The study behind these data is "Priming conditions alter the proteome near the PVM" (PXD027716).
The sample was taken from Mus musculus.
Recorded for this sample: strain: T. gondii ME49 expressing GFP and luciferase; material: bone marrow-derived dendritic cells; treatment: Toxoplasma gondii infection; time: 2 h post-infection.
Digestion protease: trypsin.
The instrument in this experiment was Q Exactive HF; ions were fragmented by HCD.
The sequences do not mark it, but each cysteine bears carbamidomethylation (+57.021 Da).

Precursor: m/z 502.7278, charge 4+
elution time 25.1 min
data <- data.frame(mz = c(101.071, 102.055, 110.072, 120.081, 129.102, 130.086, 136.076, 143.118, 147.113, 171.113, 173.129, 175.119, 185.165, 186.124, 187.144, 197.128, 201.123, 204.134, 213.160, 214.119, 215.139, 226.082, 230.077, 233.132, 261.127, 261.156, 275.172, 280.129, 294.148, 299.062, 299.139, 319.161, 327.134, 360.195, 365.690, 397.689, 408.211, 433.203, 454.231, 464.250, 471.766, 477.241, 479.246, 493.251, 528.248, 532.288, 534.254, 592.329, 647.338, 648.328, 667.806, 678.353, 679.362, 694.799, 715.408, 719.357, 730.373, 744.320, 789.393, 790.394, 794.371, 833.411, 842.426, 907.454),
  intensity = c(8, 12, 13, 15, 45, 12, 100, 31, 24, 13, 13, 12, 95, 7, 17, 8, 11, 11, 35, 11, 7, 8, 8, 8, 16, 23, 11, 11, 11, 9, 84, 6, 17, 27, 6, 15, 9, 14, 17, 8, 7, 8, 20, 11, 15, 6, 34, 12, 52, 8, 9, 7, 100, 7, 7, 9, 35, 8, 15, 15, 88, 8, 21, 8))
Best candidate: QNVTIM(ox)DHHTASESFM(ox)K, fairly high, 90%
PTMs: oxidation on M6 and oxidation on M16 | Elemental formula: C83H130N24O30S2 | Theoretical neutral mass: 2006.8826 Da | Intensity explained: 14% | Backbone bonds with an ion: 4 of 16 | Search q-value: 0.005 | Organism: Mus musculus
Ion assignments:
101.071  a1+
102.055  imm E
110.072  imm H
120.081  imm F
129.102  y1-H2O+
130.086  y1-NH3+
147.113  y1+
226.082  b2-NH3+
294.148  y2+
464.250  y4-CH4SO+
528.248  y4+
667.806  b12-NH3++
744.320  y6+
Likely also present: YYSIASSSK, charge 2, m/z 503.25; its peaks: b2+ 327.134, y4+ 408.211, y5+ 479.246, y6+ 592.329, y7+ 679.362, y8+ 842.426